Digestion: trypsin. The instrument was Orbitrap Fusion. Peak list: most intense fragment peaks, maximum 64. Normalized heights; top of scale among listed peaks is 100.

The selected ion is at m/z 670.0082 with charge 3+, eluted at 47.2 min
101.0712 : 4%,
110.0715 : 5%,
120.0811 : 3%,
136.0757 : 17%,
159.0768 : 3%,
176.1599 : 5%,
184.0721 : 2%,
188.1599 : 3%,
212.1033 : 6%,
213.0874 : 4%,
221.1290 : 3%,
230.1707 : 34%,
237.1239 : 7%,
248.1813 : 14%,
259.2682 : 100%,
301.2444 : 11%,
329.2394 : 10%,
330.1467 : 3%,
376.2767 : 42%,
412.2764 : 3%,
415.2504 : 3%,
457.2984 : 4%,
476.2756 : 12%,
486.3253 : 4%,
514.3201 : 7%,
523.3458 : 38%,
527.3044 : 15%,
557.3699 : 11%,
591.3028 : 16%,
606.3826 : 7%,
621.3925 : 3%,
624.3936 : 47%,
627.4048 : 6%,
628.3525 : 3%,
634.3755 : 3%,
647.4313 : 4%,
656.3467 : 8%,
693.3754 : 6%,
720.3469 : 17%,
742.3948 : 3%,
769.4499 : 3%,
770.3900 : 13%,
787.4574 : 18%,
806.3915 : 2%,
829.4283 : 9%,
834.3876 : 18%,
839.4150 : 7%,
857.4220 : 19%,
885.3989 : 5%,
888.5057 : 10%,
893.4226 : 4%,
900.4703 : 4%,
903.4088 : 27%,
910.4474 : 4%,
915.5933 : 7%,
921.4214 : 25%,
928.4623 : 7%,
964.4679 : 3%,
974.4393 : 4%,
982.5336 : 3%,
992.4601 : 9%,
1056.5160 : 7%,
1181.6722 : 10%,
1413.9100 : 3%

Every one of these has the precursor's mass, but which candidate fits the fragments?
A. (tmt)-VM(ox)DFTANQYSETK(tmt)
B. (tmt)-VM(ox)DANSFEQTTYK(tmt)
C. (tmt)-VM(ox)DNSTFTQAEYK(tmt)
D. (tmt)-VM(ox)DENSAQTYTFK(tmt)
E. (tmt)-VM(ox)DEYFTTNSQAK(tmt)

(tmt)-VM(ox)DENSAQTYTFK(tmt), listed as D.

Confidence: 0.99
Peak annotations: 624.3936 y3, 376.2767 y1, 523.3458 y2, 230.1707 whole tag, 903.4088 b6-H2O, 921.4214 b6, 857.4220 b6-CH4SO, 787.4574 y4, 834.3876 b5, 136.0757 Y immonium, 720.3469 b4, 591.3028 b3, 527.3044 b3-CH4SO, 770.3900 b5-CH4SO, 476.2756 b2, 301.2444 a1, 888.5057 y5, 329.2394 b1, 992.4601 b7, 656.3467 b4-CH4SO, 928.4623 b7-CH4SO, 606.3826 y3-H2O, 1056.5160 b8-CH4SO, 101.0712 Q immonium, 893.4226 a6, 974.4393 b7-H2O, 769.4499 y4-H2O, 964.4679 a7, 412.2764 b2-CH4SO, 120.0811 F immonium, 159.0768 internal SA, 806.3915 a5